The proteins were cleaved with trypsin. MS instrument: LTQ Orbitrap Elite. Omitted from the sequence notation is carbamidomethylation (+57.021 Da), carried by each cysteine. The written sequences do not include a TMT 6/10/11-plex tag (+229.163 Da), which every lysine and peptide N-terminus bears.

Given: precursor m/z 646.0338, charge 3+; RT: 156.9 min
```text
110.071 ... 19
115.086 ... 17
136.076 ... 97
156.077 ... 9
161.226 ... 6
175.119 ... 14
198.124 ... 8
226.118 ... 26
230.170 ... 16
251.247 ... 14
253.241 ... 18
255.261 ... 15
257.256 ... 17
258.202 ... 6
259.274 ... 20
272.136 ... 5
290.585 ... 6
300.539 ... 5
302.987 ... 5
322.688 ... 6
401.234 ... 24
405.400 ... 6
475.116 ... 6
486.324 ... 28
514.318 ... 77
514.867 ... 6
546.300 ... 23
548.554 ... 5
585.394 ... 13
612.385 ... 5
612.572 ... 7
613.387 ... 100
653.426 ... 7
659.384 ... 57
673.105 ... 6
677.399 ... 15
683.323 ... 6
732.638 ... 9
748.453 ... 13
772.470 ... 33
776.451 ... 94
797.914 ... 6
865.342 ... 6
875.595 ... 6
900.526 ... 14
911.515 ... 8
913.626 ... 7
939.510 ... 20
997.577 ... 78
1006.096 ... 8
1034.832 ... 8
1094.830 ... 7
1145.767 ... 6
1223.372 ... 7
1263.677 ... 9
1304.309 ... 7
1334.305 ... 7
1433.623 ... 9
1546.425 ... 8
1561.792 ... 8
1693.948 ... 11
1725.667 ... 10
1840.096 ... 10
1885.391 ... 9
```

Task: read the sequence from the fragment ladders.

The precursor at m/z 646.0338, charge 3+, has a neutral mass of 1935.080 Da.

y series, read from the C-terminus, beginning at water plus a proton (19.018):
y1 175.119: +156.101 = R
y 546.300: +371.181 = an unresolved gap
y 659.384: +113.084 = L/I
y 772.470: +113.086 = L/I
y 900.526: +128.056 = Q
y 997.577: +97.051 = P
Interval from the last y ion to the full peptide (MH+): 938.51 = an unresolved gap

From the N-terminus, the b series, with one proton (1.007) as its origin:
b2 401.234: +400.227 = perhaps G + N, after taking off the terminal +229.16 (order unknown)
b3 514.318: +113.084 = L/I
b4 613.387: +99.069 = V
b5 776.451: +163.064 = Y
b6 939.510: +163.059 = Y

Sequence with mass gaps: <400.227>LVYYPQLL<371.181>R. Any L could be I.

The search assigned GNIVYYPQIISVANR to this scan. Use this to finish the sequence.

(tmt)-GN accounts for the 400.227 gap (calc. 400.227).
SVAN accounts for the 371.181 gap (calc. 371.180).
Total: 1935.078 Da calculated, 1935.080 Da from the precursor.

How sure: 99%
Peak annotations: imm(Y) (136.08); y1 (175.12); int PQ-CO (198.12); int PQ (226.12); tag ion (230.17); y2-NH3 (272.14); b2 (401.23); a3 (486.32); b3 (514.32); y5 (546.30); a4 (585.39); b4 (613.39); y6 (659.38); a5 (748.45); y7 (772.47); b5 (776.45); y8 (900.53); a6 (911.52); b6 (939.51); y9 (997.58)